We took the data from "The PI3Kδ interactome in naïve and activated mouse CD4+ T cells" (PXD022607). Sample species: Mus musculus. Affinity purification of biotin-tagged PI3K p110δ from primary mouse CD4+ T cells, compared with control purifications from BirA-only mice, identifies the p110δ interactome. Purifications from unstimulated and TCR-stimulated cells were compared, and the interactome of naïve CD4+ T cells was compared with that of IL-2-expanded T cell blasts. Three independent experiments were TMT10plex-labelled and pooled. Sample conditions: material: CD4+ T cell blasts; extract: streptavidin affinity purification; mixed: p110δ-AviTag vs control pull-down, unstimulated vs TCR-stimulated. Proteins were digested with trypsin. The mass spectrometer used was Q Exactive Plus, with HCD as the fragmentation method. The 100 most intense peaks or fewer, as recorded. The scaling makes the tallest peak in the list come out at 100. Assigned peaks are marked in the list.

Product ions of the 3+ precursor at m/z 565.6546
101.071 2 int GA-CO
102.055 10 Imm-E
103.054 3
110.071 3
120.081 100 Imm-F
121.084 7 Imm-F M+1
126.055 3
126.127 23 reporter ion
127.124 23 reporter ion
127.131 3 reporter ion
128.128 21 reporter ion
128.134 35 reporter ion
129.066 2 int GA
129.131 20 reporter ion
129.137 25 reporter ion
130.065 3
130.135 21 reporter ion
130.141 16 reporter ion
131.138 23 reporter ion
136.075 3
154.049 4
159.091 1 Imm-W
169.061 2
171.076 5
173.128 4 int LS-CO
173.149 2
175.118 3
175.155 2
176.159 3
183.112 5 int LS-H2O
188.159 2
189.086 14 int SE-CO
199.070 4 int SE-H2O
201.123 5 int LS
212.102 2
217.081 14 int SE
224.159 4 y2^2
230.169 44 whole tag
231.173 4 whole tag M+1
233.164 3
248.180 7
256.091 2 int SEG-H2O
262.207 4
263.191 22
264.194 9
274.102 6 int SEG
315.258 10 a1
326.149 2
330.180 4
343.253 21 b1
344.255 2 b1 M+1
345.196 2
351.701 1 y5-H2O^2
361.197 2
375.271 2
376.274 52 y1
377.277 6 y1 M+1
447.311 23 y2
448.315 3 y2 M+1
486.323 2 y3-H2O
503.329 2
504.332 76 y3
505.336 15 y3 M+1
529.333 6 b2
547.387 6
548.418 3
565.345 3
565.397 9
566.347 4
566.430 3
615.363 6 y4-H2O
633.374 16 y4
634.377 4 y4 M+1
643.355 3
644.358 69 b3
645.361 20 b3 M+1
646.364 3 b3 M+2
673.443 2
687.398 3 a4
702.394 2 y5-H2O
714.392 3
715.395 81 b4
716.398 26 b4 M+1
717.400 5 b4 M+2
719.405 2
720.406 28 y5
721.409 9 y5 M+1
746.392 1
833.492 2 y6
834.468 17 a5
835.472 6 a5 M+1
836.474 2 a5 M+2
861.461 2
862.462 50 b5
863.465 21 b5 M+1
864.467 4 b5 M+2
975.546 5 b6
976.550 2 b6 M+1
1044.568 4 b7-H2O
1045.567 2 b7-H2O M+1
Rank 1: (tmt)-IWDAFLSEGAK(tmt), 0.99
Theoretical neutral mass: 1693.9445 Da
Error: -1.5 ppm
Matched intensity: 88%
Source protein: Carabin (Tbc1d10c, Q8C9V1)
Neutral mass: 1693.942 Da
Residues the ladder does not order: none